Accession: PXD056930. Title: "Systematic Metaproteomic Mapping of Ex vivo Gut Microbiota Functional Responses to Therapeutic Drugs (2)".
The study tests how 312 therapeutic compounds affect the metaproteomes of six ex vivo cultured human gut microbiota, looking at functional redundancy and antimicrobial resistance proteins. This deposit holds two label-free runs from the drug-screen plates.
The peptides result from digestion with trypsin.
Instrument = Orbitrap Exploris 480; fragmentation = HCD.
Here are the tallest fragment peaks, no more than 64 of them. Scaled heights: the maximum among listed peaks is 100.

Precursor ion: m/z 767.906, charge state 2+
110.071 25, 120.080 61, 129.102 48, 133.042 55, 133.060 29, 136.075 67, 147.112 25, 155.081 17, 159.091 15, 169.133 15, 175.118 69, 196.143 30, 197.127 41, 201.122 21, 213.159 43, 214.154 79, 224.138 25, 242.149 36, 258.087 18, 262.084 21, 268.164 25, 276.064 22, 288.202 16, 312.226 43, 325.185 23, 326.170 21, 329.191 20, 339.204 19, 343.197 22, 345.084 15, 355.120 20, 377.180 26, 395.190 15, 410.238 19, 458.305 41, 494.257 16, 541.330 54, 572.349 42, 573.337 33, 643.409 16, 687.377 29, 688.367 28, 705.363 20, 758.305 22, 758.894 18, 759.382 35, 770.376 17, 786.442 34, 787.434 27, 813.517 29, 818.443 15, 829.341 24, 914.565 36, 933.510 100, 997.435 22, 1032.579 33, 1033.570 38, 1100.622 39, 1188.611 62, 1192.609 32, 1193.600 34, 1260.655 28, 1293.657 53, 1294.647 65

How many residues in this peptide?
13 residues long.

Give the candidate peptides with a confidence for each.
1) QLTC[Carbamidomethyl]VFVDNGLLR [confident]

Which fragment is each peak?
y8 933.510, a2 214.154, y1 175.118, imm(F) 120.080, imm(C(cam)) 133.042, y11 1293.657, y5 572.349, y4 458.305, b2 242.149, precursor-NH3 2+ 759.382, y7 786.442, y9 1032.579, y10 1192.609, y6 687.377, b2-H2O 224.138, b3-H2O 325.185, b3 343.197, b3-NH3 326.170, precursor-H2O 2+ 758.894, y2 288.202
Probably mixed in: HFADTADAVSVPC[Carbamidomethyl]ILYNVPGR (3+, m/z 768.04): y3 329.191, y6 705.363, b7 758.305, y7 818.443, b8 829.341, y10 1188.611